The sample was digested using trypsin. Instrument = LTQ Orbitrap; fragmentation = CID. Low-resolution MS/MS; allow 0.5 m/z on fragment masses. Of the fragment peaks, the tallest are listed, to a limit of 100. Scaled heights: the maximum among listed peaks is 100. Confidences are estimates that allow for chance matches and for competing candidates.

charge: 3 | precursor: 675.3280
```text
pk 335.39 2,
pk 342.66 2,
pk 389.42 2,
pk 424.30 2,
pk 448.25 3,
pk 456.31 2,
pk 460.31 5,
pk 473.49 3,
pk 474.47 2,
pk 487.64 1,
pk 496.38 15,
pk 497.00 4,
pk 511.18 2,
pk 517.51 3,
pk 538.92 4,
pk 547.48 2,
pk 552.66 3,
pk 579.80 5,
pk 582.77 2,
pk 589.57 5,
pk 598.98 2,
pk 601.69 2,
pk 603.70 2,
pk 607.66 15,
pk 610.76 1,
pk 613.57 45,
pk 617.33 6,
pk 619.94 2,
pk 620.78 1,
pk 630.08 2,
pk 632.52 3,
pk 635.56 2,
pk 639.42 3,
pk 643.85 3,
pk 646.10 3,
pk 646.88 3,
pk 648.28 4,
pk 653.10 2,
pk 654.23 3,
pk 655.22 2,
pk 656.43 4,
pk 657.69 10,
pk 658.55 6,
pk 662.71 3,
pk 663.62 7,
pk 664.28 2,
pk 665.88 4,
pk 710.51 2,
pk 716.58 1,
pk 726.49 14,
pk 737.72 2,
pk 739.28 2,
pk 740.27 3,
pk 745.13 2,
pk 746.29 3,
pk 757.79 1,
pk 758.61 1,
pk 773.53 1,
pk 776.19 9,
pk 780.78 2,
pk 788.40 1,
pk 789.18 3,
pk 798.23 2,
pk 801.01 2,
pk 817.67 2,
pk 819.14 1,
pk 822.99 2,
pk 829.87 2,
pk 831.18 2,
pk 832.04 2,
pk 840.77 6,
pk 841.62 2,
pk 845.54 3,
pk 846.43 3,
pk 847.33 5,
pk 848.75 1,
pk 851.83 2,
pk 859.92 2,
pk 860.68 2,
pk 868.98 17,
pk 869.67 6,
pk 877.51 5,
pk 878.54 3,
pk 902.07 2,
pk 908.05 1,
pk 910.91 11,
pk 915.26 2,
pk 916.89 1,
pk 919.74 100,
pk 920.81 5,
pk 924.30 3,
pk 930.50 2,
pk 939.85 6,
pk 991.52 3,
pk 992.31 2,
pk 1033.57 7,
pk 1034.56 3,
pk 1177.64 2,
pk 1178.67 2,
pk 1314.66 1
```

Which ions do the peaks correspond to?
m/z 448.25: y4
m/z 496.38: y9++
m/z 607.66: y17-H2O+++ or y17-NH3+++
m/z 613.57: y17+++
m/z 657.69: y12++
m/z 726.49: y13++
m/z 739.28: b14++
m/z 776.19: y14++
m/z 845.54: b16++
m/z 868.98: y16++
m/z 910.91: y17-NH3++ or y17-H2O++
m/z 919.74: y17++
m/z 991.52: y9
m/z 1033.57: b10
m/z 1034.56: b10 13C

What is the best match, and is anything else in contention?
* SVTGEVHHADSGYHVIGMK (0.99)

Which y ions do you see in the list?
y4, y9, y12, y13, y14, y16 and y17.

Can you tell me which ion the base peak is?
Assignment for m/z 919.74: y17++, i.e. the last 17 residues (TGEVHHADSGYHVIGMK), charge 2+.

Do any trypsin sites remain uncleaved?
Count: 0.